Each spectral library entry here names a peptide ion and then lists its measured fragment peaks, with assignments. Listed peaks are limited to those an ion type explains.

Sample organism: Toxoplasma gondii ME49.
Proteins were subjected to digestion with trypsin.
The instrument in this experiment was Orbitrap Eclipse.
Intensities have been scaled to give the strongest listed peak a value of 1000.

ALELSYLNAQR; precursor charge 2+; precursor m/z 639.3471
<pre>
101.071/52 (imm Q)
102.055/56 (imm E)
136.076/152 (imm Y)
157.133/353 (a2)
158.092/50 (y1-NH3)
173.128/43 (internal LS-CO)
175.119/108 (y1)
185.129/404 (b2)
201.123/60 (internal LS)
215.139/152 (internal LE-CO)
243.134/72 (internal LE)
303.176/57 (y2)
314.172/237 (b3)
488.258/175 (y4)
601.344/262 (y5)
630.344/72 (precursor-H2O^2)
764.410/393 (y6)
851.438/1000 (y7)
964.523/491 (y8)
1075.544/96 (y9-H2O)
1093.564/437 (y9)
</pre>
How sure: 99%

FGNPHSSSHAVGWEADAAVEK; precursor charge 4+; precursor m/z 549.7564
<pre>
110.071/484 (imm H)
120.080/830 (imm F)
129.101/533 (y1-H2O)
147.112/462 (y1)
159.092/464 (imm W)
242.150/317 (internal AAV)
258.111/289 (internal ADA)
258.144/497 (y2-H2O)
276.154/637 (y2)
319.138/314 (b3)
375.224/335 (y3)
446.261/565 (y4)
476.209/489 (b9^2)
511.728/879 (b10^2)
517.296/702 (y5)
561.265/376 (b11^2)
589.770/790 (b12^2)
632.329/1000 (y6)
682.810/428 (b13^2)
703.363/705 (y7)
747.336/577 (b14^2)
</pre>
How sure: 99%

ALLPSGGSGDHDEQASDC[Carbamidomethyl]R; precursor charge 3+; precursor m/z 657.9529
<pre>
157.133/396 (a2)
175.118/235 (y1)
185.128/566 (b2)
335.151/769 (y2)
558.889/287 (y16^3)
745.782/533 (y14^2)
780.304/130 (y15-H2O^2)
789.300/1000 (y15^2)
828.816/174 (y16-H2O^2)
837.827/895 (y16^2)
865.340/261 (y7)
894.365/159 (y17^2)
980.375/294 (y8)
1117.426/224 (y9)
</pre>
How sure: 99%

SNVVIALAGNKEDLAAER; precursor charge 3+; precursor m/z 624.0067
<pre>
157.133/100 (internal IA-CO)
174.087/66 (a2)
175.119/107 (y1)
185.055/76 (b2-NH3)
185.128/147 (internal IA)
185.165/80 (internal VI-CO)
199.144/70 (internal VV)
202.082/1000 (b2)
213.160/65 (internal VI)
273.155/61 (a3)
284.198/167 (internal VIA)
298.213/73 (internal IAL)
301.151/481 (b3)
375.199/71 (y3)
383.192/76 (b4-NH3)
385.209/106 (internal LAAE)
400.220/127 (b4)
446.236/119 (y4)
551.778/124 (y10^2)
559.322/210 (y5)
587.298/379 (y11^2)
643.840/337 (y12^2)
670.846/79 (y13-NH3^2)
674.347/156 (y6)
679.357/667 (y13^2)
727.382/84 (y14-NH3^2)
735.899/847 (y14^2)
785.433/673 (y15^2)
803.391/267 (y7)
834.967/240 (y16^2)
931.485/110 (y8)
1045.519/123 (y9)
1102.546/457 (y10)
1156.557/69 (y11-NH3)
1173.582/386 (y11)
1286.667/111 (y12)
1357.703/154 (y13)
</pre>
How sure: 99%